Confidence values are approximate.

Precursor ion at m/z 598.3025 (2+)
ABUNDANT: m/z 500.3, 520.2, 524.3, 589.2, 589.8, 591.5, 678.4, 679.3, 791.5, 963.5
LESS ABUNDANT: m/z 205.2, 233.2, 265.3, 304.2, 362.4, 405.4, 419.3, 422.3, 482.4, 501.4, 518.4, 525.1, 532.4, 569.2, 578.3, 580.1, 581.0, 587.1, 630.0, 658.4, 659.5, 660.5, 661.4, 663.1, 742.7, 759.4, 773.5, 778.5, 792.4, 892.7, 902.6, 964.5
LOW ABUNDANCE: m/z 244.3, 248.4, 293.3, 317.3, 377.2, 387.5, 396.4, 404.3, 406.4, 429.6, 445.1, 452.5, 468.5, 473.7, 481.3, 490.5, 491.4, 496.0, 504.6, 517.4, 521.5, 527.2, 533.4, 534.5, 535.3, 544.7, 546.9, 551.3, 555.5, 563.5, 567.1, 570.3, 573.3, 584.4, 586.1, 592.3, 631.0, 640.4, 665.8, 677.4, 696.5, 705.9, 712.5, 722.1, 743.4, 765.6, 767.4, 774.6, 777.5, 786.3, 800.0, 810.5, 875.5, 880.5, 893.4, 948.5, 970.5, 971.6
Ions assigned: 419.3 y4; 520.2 y5; 591.5 y6; 678.4 y7; 791.5 y8; 892.7 y9; 963.5 y10; 482.4 y10²⁺; 233.2 b2; 304.2 b3; 518.4 b5; 777.5 b8; 948.5 b10; 660.5 y7-H2O; 773.5 y8-H2O; 500.3 b5-H2O; 658.4 b7-H2O; 759.4 b8-H2O; 205.2 a2; 377.2 a4; 589.2 parent-H2O²⁺; 501.4 b5-H2O M+1; 592.3 y6 M+1; 679.3 y7 M+1; 792.4 y8 M+1; 964.5 y10 M+1
Candidate: TMATLSATGNTK, 0.99
PTMs: none
Elemental formula: C48H86N14O19S
Share of listed intensity explained: 53%

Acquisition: Species listed for the study: Bathymodiolus thermophilus and Bathymodiolus azoricus. Recorded for this sample: material: gill tissue. The enzyme used for digestion was trypsin. Low-resolution MS/MS; allow 0.5 m/z on fragment masses.